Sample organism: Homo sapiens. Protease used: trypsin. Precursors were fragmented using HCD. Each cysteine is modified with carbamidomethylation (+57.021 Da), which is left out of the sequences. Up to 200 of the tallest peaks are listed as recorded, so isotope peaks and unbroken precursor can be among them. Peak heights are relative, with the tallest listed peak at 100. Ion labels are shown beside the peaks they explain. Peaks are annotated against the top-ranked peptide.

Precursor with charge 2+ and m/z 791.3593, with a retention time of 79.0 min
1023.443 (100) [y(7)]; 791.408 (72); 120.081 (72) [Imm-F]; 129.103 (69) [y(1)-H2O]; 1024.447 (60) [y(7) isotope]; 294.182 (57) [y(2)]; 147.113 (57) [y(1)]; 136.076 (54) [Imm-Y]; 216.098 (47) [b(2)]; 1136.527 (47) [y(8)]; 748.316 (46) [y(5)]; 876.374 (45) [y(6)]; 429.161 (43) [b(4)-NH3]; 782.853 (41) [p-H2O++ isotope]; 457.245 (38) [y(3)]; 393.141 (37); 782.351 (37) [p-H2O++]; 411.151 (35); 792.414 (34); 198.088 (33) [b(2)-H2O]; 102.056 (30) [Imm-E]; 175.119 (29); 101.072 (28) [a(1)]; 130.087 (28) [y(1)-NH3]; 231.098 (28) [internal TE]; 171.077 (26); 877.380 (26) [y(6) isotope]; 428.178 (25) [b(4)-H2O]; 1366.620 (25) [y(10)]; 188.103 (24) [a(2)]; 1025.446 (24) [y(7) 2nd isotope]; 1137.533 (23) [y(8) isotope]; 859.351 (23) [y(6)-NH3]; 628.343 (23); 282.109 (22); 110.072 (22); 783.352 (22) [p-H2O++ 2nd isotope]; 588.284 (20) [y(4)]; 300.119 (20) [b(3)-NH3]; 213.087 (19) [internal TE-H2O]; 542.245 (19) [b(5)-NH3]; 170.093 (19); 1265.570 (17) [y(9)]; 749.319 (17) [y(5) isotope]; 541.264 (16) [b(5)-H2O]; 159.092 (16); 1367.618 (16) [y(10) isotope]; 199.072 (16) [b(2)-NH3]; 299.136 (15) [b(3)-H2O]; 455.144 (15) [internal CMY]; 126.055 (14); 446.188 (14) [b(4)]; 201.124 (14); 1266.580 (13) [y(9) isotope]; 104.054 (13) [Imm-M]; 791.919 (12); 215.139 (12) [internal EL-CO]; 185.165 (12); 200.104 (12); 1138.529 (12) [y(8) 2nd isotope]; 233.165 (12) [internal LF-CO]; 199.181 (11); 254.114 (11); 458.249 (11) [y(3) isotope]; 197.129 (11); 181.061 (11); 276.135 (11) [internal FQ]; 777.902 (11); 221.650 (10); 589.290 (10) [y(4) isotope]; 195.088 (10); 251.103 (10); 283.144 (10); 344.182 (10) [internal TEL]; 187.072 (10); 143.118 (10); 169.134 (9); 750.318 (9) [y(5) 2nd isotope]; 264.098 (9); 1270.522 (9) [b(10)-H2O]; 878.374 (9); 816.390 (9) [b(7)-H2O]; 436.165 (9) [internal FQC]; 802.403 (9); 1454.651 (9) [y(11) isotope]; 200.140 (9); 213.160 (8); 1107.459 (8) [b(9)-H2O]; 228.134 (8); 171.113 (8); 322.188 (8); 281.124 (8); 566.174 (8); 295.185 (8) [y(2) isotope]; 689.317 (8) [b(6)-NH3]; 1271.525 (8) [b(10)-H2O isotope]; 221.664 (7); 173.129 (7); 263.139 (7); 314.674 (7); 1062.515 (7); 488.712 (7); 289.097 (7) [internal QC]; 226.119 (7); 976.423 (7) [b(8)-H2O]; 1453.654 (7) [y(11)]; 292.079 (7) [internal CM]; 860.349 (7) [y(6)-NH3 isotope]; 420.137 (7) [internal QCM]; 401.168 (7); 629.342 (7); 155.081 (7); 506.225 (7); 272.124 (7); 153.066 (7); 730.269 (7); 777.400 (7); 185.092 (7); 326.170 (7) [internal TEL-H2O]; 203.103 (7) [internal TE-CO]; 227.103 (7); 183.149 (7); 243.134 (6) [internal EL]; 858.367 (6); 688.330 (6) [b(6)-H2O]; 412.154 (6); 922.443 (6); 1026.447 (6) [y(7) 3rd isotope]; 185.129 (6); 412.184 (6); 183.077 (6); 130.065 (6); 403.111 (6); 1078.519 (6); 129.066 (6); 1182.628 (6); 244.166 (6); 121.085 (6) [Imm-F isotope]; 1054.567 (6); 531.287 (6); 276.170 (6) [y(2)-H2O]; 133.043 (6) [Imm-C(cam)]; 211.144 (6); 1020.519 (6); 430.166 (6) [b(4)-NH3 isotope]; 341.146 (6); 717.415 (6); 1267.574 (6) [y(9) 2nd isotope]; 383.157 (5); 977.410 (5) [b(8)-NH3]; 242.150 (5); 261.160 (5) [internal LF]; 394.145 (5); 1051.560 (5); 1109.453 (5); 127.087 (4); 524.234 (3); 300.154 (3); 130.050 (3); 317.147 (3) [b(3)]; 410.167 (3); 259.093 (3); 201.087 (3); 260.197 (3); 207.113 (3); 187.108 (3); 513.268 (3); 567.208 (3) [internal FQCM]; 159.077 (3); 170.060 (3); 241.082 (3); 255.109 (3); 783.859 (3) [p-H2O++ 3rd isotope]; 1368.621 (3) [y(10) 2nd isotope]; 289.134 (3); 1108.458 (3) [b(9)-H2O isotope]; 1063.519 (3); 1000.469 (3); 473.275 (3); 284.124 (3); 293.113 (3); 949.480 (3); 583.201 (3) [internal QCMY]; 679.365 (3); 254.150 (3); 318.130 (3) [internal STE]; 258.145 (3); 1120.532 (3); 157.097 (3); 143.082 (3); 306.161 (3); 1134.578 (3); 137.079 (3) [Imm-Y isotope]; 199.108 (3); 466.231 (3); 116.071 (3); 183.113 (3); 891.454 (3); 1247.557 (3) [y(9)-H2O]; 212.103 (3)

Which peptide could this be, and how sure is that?
QSTELFQCMYFK, probability 0.99

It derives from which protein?
DIS3-like exonuclease 1 (DIS3L, Q8TF46), residues 853 to 864.

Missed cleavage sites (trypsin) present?
It has none.

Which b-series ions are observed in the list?
b2, b3 and b4.

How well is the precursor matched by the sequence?
Calc. m/z 791.3574, error +2.3 ppm.